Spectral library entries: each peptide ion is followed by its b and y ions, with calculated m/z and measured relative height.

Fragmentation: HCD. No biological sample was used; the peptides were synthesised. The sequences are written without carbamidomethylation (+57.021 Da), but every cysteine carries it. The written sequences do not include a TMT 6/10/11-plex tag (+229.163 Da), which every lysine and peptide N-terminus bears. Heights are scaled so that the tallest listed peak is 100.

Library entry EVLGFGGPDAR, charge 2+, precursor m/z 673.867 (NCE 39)
[175.119,19] = y1
[246.156,100] = y2
[359.213,37] = b1
[458.281,24] = b2
[515.257,2] = y5
[571.365,13] = b3
[572.279,3] = y6
[628.387,18] = b4
[719.347,2] = y7
[775.455,8] = b5
[776.369,8] = y8
[832.477,7] = b6
[889.498,11] = b7
[988.521,6] = y10
[1101.578,5] = b9

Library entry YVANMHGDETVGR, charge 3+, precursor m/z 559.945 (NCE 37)
[175.119,14] = y1
[232.140,4] = y2
[331.209,4] = y3
[393.234,15] = b1
[432.257,13] = y4
[435.707,30] = y8^2
[473.244,6] = b6^2
[492.302,21] = b2
[501.227,2] = y9^2
[501.755,4] = b7^2
[558.249,1] = y10^2
[559.269,11] = b8^2
[561.299,33] = y5
[563.339,35] = b3
[593.767,2] = y11^2
[623.790,6] = b9^2
[643.301,2] = y12^2
[674.314,3] = b10^2
[676.326,16] = y6
[677.382,99] = b4
[733.348,100] = y7
[752.359,1] = b12^2
[808.422,42] = b5
[870.406,26] = y8
[1001.447,3] = y9
[1115.490,2] = y10
[1186.527,2] = y11

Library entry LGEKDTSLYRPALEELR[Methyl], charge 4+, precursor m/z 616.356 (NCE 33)
[189.135,41] = y1
[302.219,39] = y2
[343.254,9] = b1
[421.243,13] = y7^2
[431.261,7] = y3
[501.305,89] = b5^2
[529.318,7] = b3
[541.315,100] = b10^3
[551.829,7] = b6^2
[560.304,7] = y4
[580.825,5] = y9^2
[595.345,26] = b7^2
[635.040,8] = b13^3
[645.368,17] = y14^3
[651.887,41] = b8^2
[673.388,13] = y5
[678.054,19] = b14^3
[707.390,22] = y16^3
[721.068,91] = b15^3
[731.407,63] = y12^2
[733.419,15] = b9^2
[758.763,36] = b16^3
[811.469,15] = b10^2
[841.478,57] = y7

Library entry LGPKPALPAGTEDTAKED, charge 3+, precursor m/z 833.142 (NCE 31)
[343.254,18] = b1
[400.276,8] = b2
[427.797,23] = b4^2
[476.323,2] = b5^2
[511.842,59] = b6^2
[568.384,100] = b7^2
[616.910,3] = b8^2
[620.345,8] = y3
[652.429,12] = b9^2
[680.939,5] = b10^2
[681.833,11] = y11^2
[691.382,6] = y4
[731.463,3] = b11^2
[792.430,12] = y5
[795.985,3] = b12^2
[853.498,5] = b13^2
[907.457,5] = y6
[1022.676,3] = b6
[1036.500,3] = y7
[1078.086,3] = y17^2
[1135.760,5] = b7
[1137.547,1] = y8
[1194.569,4] = y9
[1265.606,2] = y10
[1362.659,6] = y11

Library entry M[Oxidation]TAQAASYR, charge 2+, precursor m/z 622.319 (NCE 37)
[175.119,34] = y1
[338.182,6] = y2
[377.206,6] = b1
[425.214,4] = y3
[478.253,3] = b2
[496.251,7] = y4
[549.290,6] = b3
[567.289,11] = y5
[677.349,11] = b4
[695.347,10] = y6
[748.386,9] = b5
[766.384,100] = y7
[819.423,8] = b6
[867.432,47] = y8
[906.455,9] = b7

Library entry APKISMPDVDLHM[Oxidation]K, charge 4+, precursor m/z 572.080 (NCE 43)
[301.207,42] = b1
[330.689,27] = y3^2
[376.276,73] = y1
[378.263,20] = b3^2
[387.231,4] = y4^2
[398.260,2] = b2
[434.805,20] = b4^2
[478.321,65] = b5^2
[523.311,24] = y2
[543.841,58] = b6^2
[592.367,2] = b7^2
[649.881,100] = b8^2
[660.370,5] = y3
[699.415,9] = b9^2
[755.518,2] = b3
[756.928,89] = b10^2
[813.470,5] = b11^2
[1086.675,2] = b6

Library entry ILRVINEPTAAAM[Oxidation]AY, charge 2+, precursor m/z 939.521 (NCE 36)
[182.081,13] = y1
[253.118,10] = y2
[343.254,8] = b1
[400.154,7] = y3
[456.338,5] = b2
[471.191,1] = y4
[534.342,22] = b7^2
[582.869,12] = b8^2
[612.439,5] = b3
[633.393,39] = b9^2
[668.911,77] = b10^2
[704.430,100] = b11^2
[711.508,2] = b4
[739.948,61] = b12^2
[813.466,8] = b13^2
[824.592,3] = b5
[848.984,1] = b14^2
[938.635,5] = b6
[1067.677,11] = b7
[1265.778,3] = b9
[1336.815,3] = b10
[1407.852,3] = b11
[1478.889,2] = b12

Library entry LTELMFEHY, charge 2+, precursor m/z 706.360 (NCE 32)
[319.140,78] = y2
[343.254,9] = b1
[444.302,5] = b2
[448.183,10] = y3
[573.345,24] = b3
[595.251,7] = y4
[615.823,50] = b8^2
[686.429,50] = b4
[726.292,3] = y5
[817.469,73] = b5
[839.376,2] = y6
[964.538,44] = b6
[1069.466,3] = y8
[1093.580,100] = b7

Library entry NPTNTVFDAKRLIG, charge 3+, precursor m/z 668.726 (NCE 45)
[189.123,7] = y2
[344.213,100] = b1
[441.266,7] = b2
[443.805,39] = y6^2
[458.309,7] = y4
[501.319,3] = y7^2
[542.314,18] = b3
[624.387,3] = y9^2
[656.357,31] = b4
[674.911,3] = y10^2
[757.404,20] = b5
[773.935,3] = b10^2
[782.456,5] = y12^2
[830.983,12] = y13^2
[856.473,7] = b6
[886.604,22] = y6
[1001.630,8] = y7
[1118.568,4] = b8
[1148.699,10] = y8
[1247.767,6] = y9
[1348.815,4] = y10
[1462.858,4] = y11

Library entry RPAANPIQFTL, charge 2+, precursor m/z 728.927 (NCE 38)
[132.102,3] = y1
[233.150,17] = y2
[370.224,34] = b5^2
[380.218,1] = y3
[386.271,12] = b1
[418.751,100] = b6^2
[475.293,47] = b7^2
[539.322,77] = b8^2
[554.361,2] = b3
[612.856,10] = b9^2
[625.398,4] = b4
[663.380,3] = b10^2
[739.441,27] = b5
[836.494,3] = b6
[949.578,11] = b7
[1077.637,9] = b8

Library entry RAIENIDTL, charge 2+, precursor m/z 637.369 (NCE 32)
[132.102,3] = y1
[233.150,10] = y2
[350.221,5] = b4^2
[407.243,10] = b5^2
[457.308,3] = b2
[463.785,8] = b6^2
[521.298,100] = b7^2
[570.393,1] = b3
[571.822,26] = b8^2
[699.435,2] = b4
[813.478,5] = b5
[926.562,3] = b6
[1041.589,9] = b7
[1142.637,1] = b8

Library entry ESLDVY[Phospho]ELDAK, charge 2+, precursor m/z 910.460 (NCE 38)
[359.213,35] = b1
[376.276,33] = y1
[446.245,31] = b2
[447.313,100] = y2
[559.329,16] = b3
[562.340,17] = y3
[674.356,77] = b4
[675.424,7] = y4
[773.424,21] = b5
[804.466,10] = y5
[1016.454,7] = b6
[1047.496,9] = y6
[1145.496,9] = b7
[1146.565,12] = y7
[1258.581,4] = b8
[1261.591,5] = y8
[1373.608,15] = b9
[1444.645,2] = b10
[1461.708,4] = y10